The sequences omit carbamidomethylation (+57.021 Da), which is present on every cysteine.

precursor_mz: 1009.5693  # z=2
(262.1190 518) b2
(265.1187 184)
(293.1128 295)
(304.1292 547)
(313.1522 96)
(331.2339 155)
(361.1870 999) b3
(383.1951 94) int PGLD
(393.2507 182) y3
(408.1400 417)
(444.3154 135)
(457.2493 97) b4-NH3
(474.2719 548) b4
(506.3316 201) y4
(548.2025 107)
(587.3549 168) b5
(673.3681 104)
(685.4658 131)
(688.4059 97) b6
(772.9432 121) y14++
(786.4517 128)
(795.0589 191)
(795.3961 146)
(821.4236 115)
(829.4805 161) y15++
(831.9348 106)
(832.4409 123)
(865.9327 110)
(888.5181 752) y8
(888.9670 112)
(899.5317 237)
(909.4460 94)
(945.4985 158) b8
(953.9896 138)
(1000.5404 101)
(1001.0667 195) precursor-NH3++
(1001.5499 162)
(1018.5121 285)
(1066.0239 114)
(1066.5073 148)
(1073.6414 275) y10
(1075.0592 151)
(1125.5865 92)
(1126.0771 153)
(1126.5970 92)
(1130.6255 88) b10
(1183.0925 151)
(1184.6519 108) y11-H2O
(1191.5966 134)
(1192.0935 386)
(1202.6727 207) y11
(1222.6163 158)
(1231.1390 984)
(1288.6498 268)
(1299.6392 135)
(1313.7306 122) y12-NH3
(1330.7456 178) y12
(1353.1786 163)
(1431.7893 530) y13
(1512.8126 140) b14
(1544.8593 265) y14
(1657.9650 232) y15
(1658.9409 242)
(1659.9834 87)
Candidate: NFVLLTQEGKPGLDIFVK - secure
Formula: C95H152N22O26 | Monoisotopic mass: 2017.1248 Da | Precursor error: -0.4 ppm | Share of listed intensity explained: 46% | Backbone bonds with an ion: 10 of 17 | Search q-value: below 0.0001 | From protein: CRISPR-associated protein, Csd3 family (csd3, Q1CWU3) | Position in protein: 53-70 | Species: Myxococcus xanthus

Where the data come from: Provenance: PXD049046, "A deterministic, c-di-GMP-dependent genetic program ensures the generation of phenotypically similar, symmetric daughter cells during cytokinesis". Organism(s): Myxococcus xanthus. Cells with biotin 100 µM and cephalexin 35 µg/ml for 4 h; RIPA lysis, streptavidin bead enrichment, on-bead trypsin digest, C18 desalting; nanoLC C18 40 min gradient, Orbitrap Exploris 480, data-dependent acquisition. Experimental condition: material: cells; treatment: biotin 100 µM and cephalexin 35 µg/ml; time: 4 h; medium: 1% CTT liquid medium; extract: streptavidin enrichment of biotinylated proteins, on-bead tryptic digest. The protease here was trypsin. Note that the data were acquired on Orbitrap Exploris 480 with HCD fragmentation.